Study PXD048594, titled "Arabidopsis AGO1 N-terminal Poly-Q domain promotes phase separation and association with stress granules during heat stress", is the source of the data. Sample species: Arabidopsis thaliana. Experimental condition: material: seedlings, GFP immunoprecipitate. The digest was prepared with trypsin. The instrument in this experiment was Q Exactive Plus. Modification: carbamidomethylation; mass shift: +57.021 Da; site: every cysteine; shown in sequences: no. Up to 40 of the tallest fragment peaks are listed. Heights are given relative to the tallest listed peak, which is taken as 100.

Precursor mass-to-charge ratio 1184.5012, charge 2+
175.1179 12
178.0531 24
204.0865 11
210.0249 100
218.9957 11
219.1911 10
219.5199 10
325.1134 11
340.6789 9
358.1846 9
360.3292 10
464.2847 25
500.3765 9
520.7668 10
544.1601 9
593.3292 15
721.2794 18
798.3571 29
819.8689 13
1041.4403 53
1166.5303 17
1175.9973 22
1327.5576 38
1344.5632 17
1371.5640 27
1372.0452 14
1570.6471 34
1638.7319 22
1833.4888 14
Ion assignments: 175.1179 is y1 | 358.1846 is b3-NH3 | 798.3571 is b6 | 1041.4403 is y11 | 1175.9973 is p-NH3 2+ | 1327.5576 is b11 | 1570.6471 is y16
Shortlist:
1) ARFYMEPETSDSGSMASGSMAR | low, 60%
2) anything else | low, 40%